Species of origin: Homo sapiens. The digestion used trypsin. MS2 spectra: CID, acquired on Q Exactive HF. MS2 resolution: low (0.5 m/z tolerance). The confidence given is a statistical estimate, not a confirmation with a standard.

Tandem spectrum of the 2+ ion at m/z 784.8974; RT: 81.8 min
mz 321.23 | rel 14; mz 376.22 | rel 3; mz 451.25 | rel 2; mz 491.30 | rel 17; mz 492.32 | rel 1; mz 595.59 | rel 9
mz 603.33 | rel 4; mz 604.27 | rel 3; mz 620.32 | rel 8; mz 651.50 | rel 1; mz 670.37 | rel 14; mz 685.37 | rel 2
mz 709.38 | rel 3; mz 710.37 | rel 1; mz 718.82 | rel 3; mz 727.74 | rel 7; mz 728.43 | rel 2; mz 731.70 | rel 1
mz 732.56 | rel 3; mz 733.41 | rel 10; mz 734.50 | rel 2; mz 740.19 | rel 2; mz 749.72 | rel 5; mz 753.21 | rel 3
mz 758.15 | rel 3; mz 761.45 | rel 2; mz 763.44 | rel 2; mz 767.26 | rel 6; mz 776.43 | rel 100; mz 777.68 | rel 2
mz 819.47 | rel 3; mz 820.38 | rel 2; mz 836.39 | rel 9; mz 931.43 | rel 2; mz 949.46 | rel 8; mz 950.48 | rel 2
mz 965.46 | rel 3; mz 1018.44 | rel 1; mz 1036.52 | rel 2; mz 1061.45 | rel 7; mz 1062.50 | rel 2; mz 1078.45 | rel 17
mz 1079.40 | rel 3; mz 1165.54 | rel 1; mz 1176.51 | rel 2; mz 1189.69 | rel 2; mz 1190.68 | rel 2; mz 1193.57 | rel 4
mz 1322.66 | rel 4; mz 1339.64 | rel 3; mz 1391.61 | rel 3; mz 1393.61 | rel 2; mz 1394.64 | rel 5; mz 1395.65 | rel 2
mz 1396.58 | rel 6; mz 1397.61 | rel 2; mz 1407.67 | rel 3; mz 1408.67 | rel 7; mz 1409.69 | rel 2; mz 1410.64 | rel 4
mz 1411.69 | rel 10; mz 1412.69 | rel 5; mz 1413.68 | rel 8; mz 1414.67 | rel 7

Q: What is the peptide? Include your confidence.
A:
  [TMTpro]-ADLESESFRPN - 99%

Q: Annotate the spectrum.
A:
b1	376.22
b2	491.30
b2 M+1	492.32
y5-NH3	603.33
y5	620.32
b9++	670.37
b4	733.41
b4 M+1	734.50
y7-NH3	819.47
y7	836.39
b6-H2O	931.43
b6	949.46
b6 M+1	950.48
y8	965.46
b7	1036.52
y9-NH3	1061.45
y9-NH3 M+1	1062.50
y9	1078.45
y9 M+1	1079.40
b8-H2O	1165.54
y10	1193.57
b9-NH3	1322.66
b9	1339.64
a10	1408.67

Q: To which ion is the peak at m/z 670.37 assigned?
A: Assignment for m/z 670.37: b9++, i.e. the first 9 residues (ADLESESFR), charge 2+.

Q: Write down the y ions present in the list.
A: y5, y7, y8, y9 and y10.